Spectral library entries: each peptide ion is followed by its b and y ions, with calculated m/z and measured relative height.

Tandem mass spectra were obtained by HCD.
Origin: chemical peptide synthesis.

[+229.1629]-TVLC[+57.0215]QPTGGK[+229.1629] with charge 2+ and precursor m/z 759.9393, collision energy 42
    331.218;92 = b(1)
    376.276;26 = y(1)
    430.286;81 = b(2)
    433.297;18 = y(2)
    490.319;34 = y(3)
    543.370;52 = b(3)
    591.366;18 = y(4)
    688.419;100 = y(5)
    703.401;33 = b(4)
    816.478;4 = y(6)
    831.460;20 = b(5)
    976.508;9 = y(7)
    1029.560;3 = b(7)
    1089.592;7 = y(8)
    1188.661;2 = y(9)

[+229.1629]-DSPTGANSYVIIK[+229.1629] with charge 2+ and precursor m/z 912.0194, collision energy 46
    345.197;100 = b(1)
    376.276;64 = y(1)
    432.229;56 = b(2)
    489.360;31 = y(2)
    529.282;4 = b(3)
    602.444;15 = y(3)
    630.330;20 = b(4)
    687.351;41 = b(5)
    701.512;6 = y(4)
    758.388;28 = b(6)
    872.431;31 = b(7)
    959.463;27 = b(8)
    1122.526;13 = b(9)
    1221.595;3 = b(10)

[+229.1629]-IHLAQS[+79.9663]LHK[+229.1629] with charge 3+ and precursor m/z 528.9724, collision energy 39
    240.660;20 = b(2)²⁺
    257.171;59 = y(2)²⁺
    297.202;25 = b(3)²⁺
    313.713;6 = y(3)²⁺
    332.721;19 = b(4)²⁺
    343.254;48 = b(1)
    376.276;100 = y(1)
    396.750;8 = b(5)²⁺
    480.313;99 = b(2)
    513.335;69 = y(2)
    593.397;34 = b(3)
    626.419;15 = y(3)
    664.434;32 = b(4)
    792.493;6 = b(5)

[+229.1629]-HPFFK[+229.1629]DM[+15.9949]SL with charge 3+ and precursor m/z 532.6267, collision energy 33
    132.102;6 = y(1)
    184.118;3 = b(1)²⁺
    219.134;13 = y(2)
    232.645;3 = b(2)²⁺
    306.179;17 = b(3)²⁺
    366.169;4 = y(3)
    367.229;100 = b(1)
    379.713;5 = b(4)²⁺
    464.282;2 = b(2)
    481.196;1 = y(4)
    493.265;1 = y(6)²⁺
    558.342;28 = b(5)²⁺
    611.350;8 = b(3)
    615.326;16 = y(8)²⁺
    615.855;38 = b(6)²⁺
    689.373;10 = b(7)²⁺
    732.889;4 = b(8)²⁺
    758.419;1 = b(4)
    838.454;5 = y(5)
    985.523;7 = y(6)

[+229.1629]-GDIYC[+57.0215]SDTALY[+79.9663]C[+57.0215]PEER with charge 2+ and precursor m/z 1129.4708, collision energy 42
    175.119;30 = y(1)
    287.192;7 = b(1)
    304.162;24 = y(2)
    402.219;100 = b(2)
    515.303;22 = b(3)
    530.257;14 = y(4)
    678.366;18 = b(4)
    690.288;6 = y(5)
    838.397;10 = b(5)
    925.429;2 = b(6)
    1040.456;18 = b(7)
    1046.401;3 = y(7)
    1141.503;4 = b(8)
    1212.540;6 = b(9)
    1218.486;8 = y(9)
    1325.625;3 = b(10)

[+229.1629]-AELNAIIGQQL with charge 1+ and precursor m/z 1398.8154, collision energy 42
    301.207;29 = b(1)
    430.250;71 = b(2)
    543.334;34 = b(3)
    657.377;100 = b(4)
    728.414;43 = b(5)
    841.498;7 = b(6)

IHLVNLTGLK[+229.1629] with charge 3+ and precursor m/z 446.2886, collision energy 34
    251.150;30 = b(2)
    364.234;19 = b(3)
    376.276;94 = y(1)
    463.303;13 = b(4)
    489.360;22 = y(2)
    546.381;100 = y(3)
    577.346;42 = b(5)
    647.429;16 = y(4)
    690.430;19 = b(6)
    848.499;3 = b(8)

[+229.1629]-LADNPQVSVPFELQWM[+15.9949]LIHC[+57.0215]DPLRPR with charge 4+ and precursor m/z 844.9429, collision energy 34
    175.119;3 = y(1)
    272.172;7 = y(2)
    319.708;4 = y(5)²⁺
    343.254;4 = b(1)
    414.291;4 = b(2)
    529.318;26 = b(3)
    638.410;58 = y(5)
    643.361;100 = b(4)
    740.414;2 = b(5)
    742.043;2 = y(17)³⁺
    753.437;2 = y(6)
    805.408;1 = y(12)²⁺
    868.473;21 = b(6)
    913.467;1 = y(7)
    925.979;3 = y(14)²⁺
    967.541;4 = b(7)
    990.501;3 = y(15)²⁺
    1050.526;4 = y(8)
    1054.573;6 = b(8)
    1064.035;2 = y(16)²⁺
    1112.561;29 = y(17)²⁺
    1153.641;3 = b(9)
    1162.096;2 = y(18)²⁺
    1163.610;2 = y(9)
    1205.612;8 = y(19)²⁺
    1255.146;3 = y(20)²⁺
    1276.694;1 = y(10)

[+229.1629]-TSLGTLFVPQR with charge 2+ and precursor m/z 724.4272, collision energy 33
    175.119;100 = y(1)
    331.218;49 = b(1)
    400.230;52 = y(3)
    418.250;31 = b(2)
    499.299;14 = y(4)
    531.334;27 = b(3)
    588.355;11 = b(4)
    646.367;16 = y(5)
    689.403;33 = b(5)
    759.451;12 = y(6)
    802.487;58 = b(6)
    860.499;7 = y(7)
    917.520;28 = y(8)
    949.556;55 = b(7)
    1030.604;15 = y(9)
    1048.624;58 = b(8)
    1117.636;35 = y(10)
    1145.677;2 = b(9)
    1273.735;14 = b(10)

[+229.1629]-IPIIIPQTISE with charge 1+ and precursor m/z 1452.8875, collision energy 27
    343.254;12 = b(1)
    553.391;6 = b(3)
    666.475;26 = b(4)
    674.336;19 = y(6)
    779.559;100 = b(5)
    787.420;4 = y(7)
    1004.671;4 = b(7)
    1105.718;7 = b(8)
    1110.641;18 = y(10)
    1218.802;11 = b(9)
    1305.834;4 = b(10)

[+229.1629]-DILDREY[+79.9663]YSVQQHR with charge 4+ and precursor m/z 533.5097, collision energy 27
    156.593;7 = y(2)²⁺
    175.119;23 = y(1)
    220.622;5 = y(3)²⁺
    284.651;29 = y(4)²⁺
    312.178;36 = y(2)
    334.185;25 = y(5)²⁺
    345.197;8 = b(1)
    377.701;5 = y(6)²⁺
    421.750;4 = b(5)²⁺
    440.236;81 = y(3)
    458.281;8 = b(2)
    482.549;18 = y(10)³⁺
    486.272;16 = b(6)²⁺
    520.891;1 = y(11)³⁺
    568.295;100 = y(4)
    571.365;2 = b(3)
    596.281;10 = y(13)³⁺
    607.786;50 = b(7)²⁺
    652.973;5 = b(13)³⁺
    667.363;7 = y(5)
    686.392;7 = b(4)
    689.318;49 = b(8)²⁺
    732.834;91 = b(9)²⁺
    754.395;3 = y(6)
    782.368;33 = b(10)²⁺
    846.398;10 = b(11)²⁺
    910.427;3 = b(12)²⁺

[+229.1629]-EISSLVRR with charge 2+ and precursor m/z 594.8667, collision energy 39
    175.119;100 = y(1)
    331.220;19 = y(2)
    359.213;31 = b(1)
    472.297;15 = b(2)
    507.811;5 = b(7)²⁺
    559.329;14 = b(3)
    646.361;35 = b(4)
    759.445;20 = b(5)
    858.513;13 = b(6)